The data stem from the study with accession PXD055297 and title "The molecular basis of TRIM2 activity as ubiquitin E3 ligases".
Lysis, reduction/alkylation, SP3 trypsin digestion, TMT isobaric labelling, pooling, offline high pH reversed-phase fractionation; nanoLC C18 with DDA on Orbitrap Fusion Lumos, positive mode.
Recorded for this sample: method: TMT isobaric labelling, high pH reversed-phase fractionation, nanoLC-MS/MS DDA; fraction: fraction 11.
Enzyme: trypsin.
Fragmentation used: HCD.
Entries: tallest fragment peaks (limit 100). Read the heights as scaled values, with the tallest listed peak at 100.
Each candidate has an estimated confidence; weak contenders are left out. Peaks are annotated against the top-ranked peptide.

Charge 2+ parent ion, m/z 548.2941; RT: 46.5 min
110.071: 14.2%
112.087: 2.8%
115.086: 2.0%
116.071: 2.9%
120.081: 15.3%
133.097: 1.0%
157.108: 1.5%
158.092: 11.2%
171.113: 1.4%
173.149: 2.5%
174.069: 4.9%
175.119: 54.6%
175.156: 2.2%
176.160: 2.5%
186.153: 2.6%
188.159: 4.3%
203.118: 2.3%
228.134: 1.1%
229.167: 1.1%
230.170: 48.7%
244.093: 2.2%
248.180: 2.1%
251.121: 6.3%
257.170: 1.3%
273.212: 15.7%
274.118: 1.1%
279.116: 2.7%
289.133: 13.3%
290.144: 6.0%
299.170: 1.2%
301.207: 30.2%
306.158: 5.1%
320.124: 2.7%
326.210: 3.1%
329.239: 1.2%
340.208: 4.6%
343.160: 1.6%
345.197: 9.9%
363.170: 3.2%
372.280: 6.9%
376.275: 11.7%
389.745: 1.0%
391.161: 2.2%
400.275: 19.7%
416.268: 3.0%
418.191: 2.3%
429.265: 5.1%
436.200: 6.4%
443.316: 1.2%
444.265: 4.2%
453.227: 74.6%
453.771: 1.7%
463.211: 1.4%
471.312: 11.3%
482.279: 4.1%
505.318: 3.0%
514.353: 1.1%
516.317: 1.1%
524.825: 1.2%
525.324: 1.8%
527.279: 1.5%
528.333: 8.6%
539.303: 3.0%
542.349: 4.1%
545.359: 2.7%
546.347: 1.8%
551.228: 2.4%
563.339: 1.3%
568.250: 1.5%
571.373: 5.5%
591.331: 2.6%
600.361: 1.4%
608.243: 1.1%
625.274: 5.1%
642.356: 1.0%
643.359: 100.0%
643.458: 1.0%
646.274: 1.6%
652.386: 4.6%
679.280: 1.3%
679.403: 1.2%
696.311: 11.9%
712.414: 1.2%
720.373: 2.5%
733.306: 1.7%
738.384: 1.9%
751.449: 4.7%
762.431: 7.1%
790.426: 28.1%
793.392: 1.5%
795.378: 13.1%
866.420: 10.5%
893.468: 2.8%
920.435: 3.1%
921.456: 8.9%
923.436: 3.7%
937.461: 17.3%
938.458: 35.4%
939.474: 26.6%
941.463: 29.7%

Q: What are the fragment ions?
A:
175.119  y1 +R
306.158  y2 +M
453.227  y3 +F
568.250  y4 +D
625.274  y5 +G
696.311  y6 +A
795.378  y7 +V
301.207  b1 +[TMT6plex]-A
400.275  b2 +V
471.312  b3 +A
528.333  b4 +G
643.359  b5 +D
790.426  b6 +F
157.108  y1-H2O
158.092  y1-NH3
289.133  y2-NH3
436.200  y3-NH3
551.228  y4-NH3
608.243  y5-NH3
679.280  y6-NH3
273.212  a1
372.280  a2
443.316  a3
762.431  a6
171.113  internal-VA
228.134  internal-VAG
244.093  internal-AGD
251.121  internal-FM-CO
279.116  internal-FM
320.124  internal-GDF
343.160  internal-VAGD
391.161  internal-AGDF
112.087  imm. R-NH3
120.081  imm. F
230.170  intact tag

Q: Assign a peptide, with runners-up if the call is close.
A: [TMT6plex]-AVAGDFMR (99%)

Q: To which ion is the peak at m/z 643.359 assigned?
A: Ion b5 is the peak at m/z 643.359: the first 5 residues (AVAGD), charge 1+.